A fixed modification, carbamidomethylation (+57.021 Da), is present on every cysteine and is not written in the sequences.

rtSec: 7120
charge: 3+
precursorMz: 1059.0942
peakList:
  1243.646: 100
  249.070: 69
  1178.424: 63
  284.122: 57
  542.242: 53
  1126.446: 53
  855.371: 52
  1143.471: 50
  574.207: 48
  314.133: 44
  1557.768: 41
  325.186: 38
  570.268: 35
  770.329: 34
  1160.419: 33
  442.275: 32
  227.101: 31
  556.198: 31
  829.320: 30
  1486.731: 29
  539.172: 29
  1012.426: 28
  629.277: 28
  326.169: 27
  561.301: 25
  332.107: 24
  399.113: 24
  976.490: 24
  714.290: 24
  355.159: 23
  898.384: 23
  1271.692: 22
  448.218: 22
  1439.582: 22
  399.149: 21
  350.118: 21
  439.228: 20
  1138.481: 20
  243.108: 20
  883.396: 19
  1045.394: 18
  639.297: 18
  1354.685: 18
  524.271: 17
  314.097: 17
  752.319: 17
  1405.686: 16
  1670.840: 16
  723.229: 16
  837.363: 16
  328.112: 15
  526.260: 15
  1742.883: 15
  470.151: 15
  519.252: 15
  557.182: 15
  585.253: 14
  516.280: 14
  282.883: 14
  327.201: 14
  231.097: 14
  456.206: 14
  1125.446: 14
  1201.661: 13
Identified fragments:
- 249.070: y(2)+
- 284.122: DPA internal
- 314.133: PES internal
- 325.186: PVQ internal
- 326.169: PID internal
- 332.107: y(3)-H2O+
- 350.118: y(3)+
- 355.159: PADA internal
- 399.113: b(4)-NH3+
- 399.149: DPAD internal
- 439.228: PVQN internal
- 456.206: PADAT internal
- 470.151: b(5)-NH3+
- 524.271: PESPI internal
- 542.242: PIDTD internal
- 556.198: b(6)-H2O+
- 557.182: b(6)-NH3+
- 570.268: PVQNM internal
- 574.207: b(6)+
- 639.297: PESPID internal
- 723.229: y(6)+
- 752.319: b(8)-H2O+
- 770.329: b(8)+
- 898.384: b(9)+
- 1012.426: b(10)+
- 1125.446: b(11)-H2O+
- 1126.446: b(11)-NH3+
- 1143.471: b(11)+
- 1160.419: y(11)-H2O+
- 1178.424: y(11)+
- 1439.582: b(14)-NH3+
Proposed peptide: QGDDASPVQNMPESPIDTDPADATEEDTDD
How sure: 0.90
Precursor mass error: +0.9 ppm
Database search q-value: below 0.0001
Precursor neutral mass: 3174.261 Da
Another precursor seems to contribute: AAAYALADQPAVNAVIDDTTK (2+), giving b(5)+ 448.218, b(6)+ 561.301, y(9)+ 976.490, y(12)+ 1243.646, y(14)+ 1486.731, y(15)+ 1557.768

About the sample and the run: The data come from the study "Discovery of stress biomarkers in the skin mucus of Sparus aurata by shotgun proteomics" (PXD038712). This sample is of Sparus aurata origin. The sample: material: skin mucus; treatment: hypoxia. Protease: trypsin. Note that the instrument was Q Exactive.